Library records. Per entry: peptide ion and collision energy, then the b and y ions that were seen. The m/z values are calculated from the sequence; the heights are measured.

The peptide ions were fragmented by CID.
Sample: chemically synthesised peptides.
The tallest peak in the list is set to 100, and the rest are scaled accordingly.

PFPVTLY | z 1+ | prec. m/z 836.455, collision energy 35
    245.128, 3.0% <b(2)>
    342.181, 6.0% <b(3)>
    396.213, 4.0% <y(3)>
    441.250, 35.0% <b(4)>
    495.281, 3.0% <y(4)>
    542.297, 20.0% <b(5)>
    592.334, 100.0% <y(5)>
    655.381, 77.0% <b(6)>
    739.403, 5.0% <y(6)>

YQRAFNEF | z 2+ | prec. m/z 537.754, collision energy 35
    166.086, 20.0% <y(1)>
    292.129, 20.0% <b(2)>
    295.129, 12.0% <y(2)>
    333.672, 2.0% <b(5)++>
    390.693, 17.0% <b(6)++>
    392.193, 7.0% <y(6)++>
    409.172, 17.0% <y(3)>
    448.230, 26.0% <b(3)>
    455.214, 100.0% <b(7)++>
    456.222, 34.0% <y(7)++>
    519.267, 38.0% <b(4)>
    556.240, 6.0% <y(4)>
    627.277, 11.0% <y(5)>
    666.336, 46.0% <b(5)>
    780.379, 45.0% <b(6)>
    783.378, 47.0% <y(6)>
    909.421, 50.0% <b(7)>
    911.437, 5.0% <y(7)>

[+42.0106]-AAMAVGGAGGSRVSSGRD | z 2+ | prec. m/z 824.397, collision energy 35
    316.133, 52.0% <b(3)>
    347.167, 3.0% <y(3)>
    387.170, 64.0% <b(4)>
    434.199, 6.0% <y(4)>
    460.731, 2.0% <y(9)++>
    486.238, 18.0% <b(5)>
    489.242, 4.0% <y(10)++>
    514.751, 2.0% <b(12)++>
    521.231, 15.0% <y(5)>
    524.760, 6.0% <y(11)++>
    543.260, 10.0% <b(6)>
    553.271, 6.0% <y(12)++>
    564.285, 3.0% <b(13)++>
    581.782, 9.0% <y(13)++>
    600.281, 10.0% <b(7)>
    607.801, 1.0% <b(14)++>
    620.300, 17.0% <y(6)>
    631.316, 9.0% <y(14)++>
    666.834, 10.0% <y(15)++>
    671.318, 4.0% <b(8)>
    728.340, 3.0% <b(9)>
    732.355, 10.0% <y(16)++>
    757.878, 100.0% <b(17)++>
    776.401, 4.0% <y(7)>
    785.361, 5.0% <b(10)>
    863.433, 1.0% <y(8)>
    977.476, 2.0% <y(10)>
    1028.494, 18.0% <b(12)>
    1048.513, 3.0% <y(11)>
    1105.534, 2.0% <y(12)>
    1127.563, 20.0% <b(13)>
    1162.556, 4.0% <y(13)>
    1214.595, 8.0% <b(14)>
    1261.624, 1.0% <y(14)>
    1301.627, 4.0% <b(15)>
    1358.648, 4.0% <b(16)>

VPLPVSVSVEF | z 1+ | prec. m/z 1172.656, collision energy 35
    407.265, 30.0% <b(4)>
    481.229, 1.0% <y(4)>
    506.334, 19.0% <b(5)>
    580.298, 2.0% <y(5)>
    593.366, 16.0% <b(6)>
    667.330, 8.0% <y(6)>
    692.434, 31.0% <b(7)>
    766.398, 19.0% <y(7)>
    779.466, 24.0% <b(8)>
    863.451, 66.0% <y(8)>
    878.535, 48.0% <b(9)>
    976.535, 9.0% <y(9)>
    1007.577, 100.0% <b(10)>
    1073.588, 8.0% <y(10)>

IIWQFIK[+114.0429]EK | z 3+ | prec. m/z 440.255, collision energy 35
    227.175, 15.0% <b(2)>
    259.650, 2.0% <y(3)++>
    276.155, 4.0% <y(2)>
    316.192, 4.0% <y(4)++>
    389.727, 2.0% <y(5)++>
    413.255, 2.0% <b(3)>
    518.293, 41.0% <y(3)>
    522.305, 2.0% <b(7)++>
    541.313, 8.0% <b(4)>
    546.795, 100.0% <y(7)++>
    586.827, 1.0% <b(8)++>
    603.338, 19.0% <y(8)++>
    631.377, 10.0% <y(4)>
    688.382, 20.0% <b(5)>
    778.446, 6.0% <y(5)>
    801.466, 2.0% <b(6)>

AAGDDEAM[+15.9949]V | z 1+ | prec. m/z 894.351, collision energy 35
    265.122, 3.0% <y(2)>
    315.130, 4.0% <b(4)>
    336.159, 7.0% <y(3)>
    430.157, 8.0% <b(5)>
    465.201, 6.0% <y(4)>
    559.199, 23.0% <b(6)>
    580.228, 6.0% <y(5)>
    630.237, 61.0% <b(7)>
    695.255, 14.0% <y(6)>
    752.277, 40.0% <y(7)>
    777.272, 100.0% <b(8)>
    823.314, 4.0% <y(8)>

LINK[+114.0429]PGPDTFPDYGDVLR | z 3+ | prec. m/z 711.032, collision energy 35
    227.175, 3.0% <b(2)>
    288.203, 1.0% <y(2)>
    341.218, 6.0% <b(3)>
    387.271, 4.0% <y(3)>
    467.735, 62.0% <y(8)++>
    475.259, 2.0% <b(8)++>
    502.298, 4.0% <y(4)>
    525.783, 7.0% <b(9)++>
    541.269, 13.0% <y(9)++>
    559.320, 14.0% <y(5)>
    583.356, 54.0% <b(4)>
    591.793, 6.0% <y(10)++>
    599.317, 51.0% <b(10)++>
    647.843, 5.0% <b(11)++>
    649.307, 13.0% <y(11)++>
    680.409, 3.0% <b(5)>
    697.833, 6.0% <y(12)++>
    722.383, 14.0% <y(6)>
    726.344, 3.0% <y(13)++>
    737.430, 3.0% <b(6)>
    774.870, 100.0% <y(14)++>
    786.888, 8.0% <b(13)++>
    815.399, 7.0% <b(14)++>
    834.483, 4.0% <b(7)>
    837.410, 11.0% <y(7)>
    872.912, 3.0% <b(15)++>
    895.939, 8.0% <y(15)++>
    922.447, 1.0% <b(16)++>
    934.463, 77.0% <y(8)>
    949.510, 7.0% <b(8)>
    952.961, 28.0% <y(16)++>
    978.989, 1.0% <b(17)++>
    1009.503, 3.0% <y(17)++>
    1050.558, 3.0% <b(9)>
    1081.531, 3.0% <y(9)>
    1197.626, 23.0% <b(10)>
    1548.733, 1.0% <y(14)>

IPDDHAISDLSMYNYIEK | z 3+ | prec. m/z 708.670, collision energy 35
    276.155, 5.6% <y(2)>
    325.151, 5.6% <b(6)++>
    326.171, 5.6% <b(3)>
    381.693, 5.6% <b(7)++>
    389.239, 5.6% <y(3)>
    415.208, 8.3% <y(6)++>
    425.209, 5.6% <b(8)++>
    441.198, 5.6% <b(4)>
    480.728, 16.7% <y(7)++>
    482.722, 41.7% <b(9)++>
    524.244, 19.4% <y(8)++>
    539.264, 19.4% <b(10)++>
    552.303, 16.7% <y(4)>
    578.257, 11.1% <b(5)>
    580.786, 11.1% <y(9)++>
    582.780, 13.9% <b(11)++>
    638.300, 8.3% <y(10)++>
    648.300, 30.6% <b(12)++>
    649.294, 22.2% <b(6)>
    666.346, 41.7% <y(5)>
    681.816, 19.4% <y(11)++>
    729.832, 13.9% <b(13)++>
    738.358, 8.3% <y(12)++>
    762.378, 11.1% <b(7)>
    773.877, 5.6% <y(13)++>
    786.854, 13.9% <b(14)++>
    829.409, 100.0% <y(6)>
    842.406, 8.3% <y(14)++>
    849.410, 13.9% <b(8)>
    868.385, 22.2% <b(15)++>
    899.919, 5.6% <y(15)++>
    924.927, 22.2% <b(16)++>
    957.433, 13.9% <y(16)++>
    960.450, 47.2% <y(7)>
    964.437, 22.2% <b(9)>
    989.449, 33.3% <b(17)++>
    1047.482, 50.0% <y(8)>
    1077.521, 16.7% <b(10)>
    1160.566, 5.6% <y(9)>
    1164.553, 11.1% <b(11)>
    1275.593, 5.6% <y(10)>
    1362.625, 2.8% <y(11)>